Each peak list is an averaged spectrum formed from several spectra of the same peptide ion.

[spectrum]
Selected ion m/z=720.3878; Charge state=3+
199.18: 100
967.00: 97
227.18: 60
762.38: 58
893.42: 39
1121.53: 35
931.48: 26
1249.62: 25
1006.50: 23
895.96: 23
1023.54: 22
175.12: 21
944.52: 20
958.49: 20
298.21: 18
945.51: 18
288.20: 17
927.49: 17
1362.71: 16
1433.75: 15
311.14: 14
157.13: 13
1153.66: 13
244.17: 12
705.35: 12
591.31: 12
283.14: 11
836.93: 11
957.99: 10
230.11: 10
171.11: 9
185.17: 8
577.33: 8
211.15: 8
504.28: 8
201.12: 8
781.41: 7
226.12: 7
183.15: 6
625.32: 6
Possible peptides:
1. ILAATQQALKDLMGNSSELR 99%
Elemental formula: C91H159N27O31S | Calculated monoisotopic mass: 2158.1416 Da | Matched intensity: 82% | From protein: Protein YhgF (yhgF, P46837) | Protein positions: 579-598 | Species: Escherichia coli | Residues the ladder does not order: T5-Q6, S17-E18
Fragment assignments:
| m/z | ion |
|---|---|
| 175.12 | y1 |
| 288.20 | y2 |
| 504.28 | y4 |
| 591.31 | y5 |
| 705.35 | y6 |
| 762.38 | y7 |
| 893.42 | y8 |
| 1006.50 | y9 |
| 1121.53 | y10 |
| 1249.62 | y11 |
| 625.32 | y11^2+ |
| 1362.71 | y12 |
| 1433.75 | y13 |
| 781.41 | y14^2+ |
| 895.96 | y16^2+ |
| 931.48 | y17^2+ |
| 967.00 | y18^2+ |
| 1023.54 | y19^2+ |
| 227.18 | b2 |
| 298.21 | b3 |
| 1153.66 | b11 |
| 577.33 | b11^2+ |
| 836.93 | y15-17^2+ |
| 957.99 | y18-18^2+ |
| 958.49 | y18-17^2+ |
| 199.18 | a2 |
| 230.11 | internal TQ |

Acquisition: The specimen is from Escherichia coli. For these spectra the fragmentation method was HCD.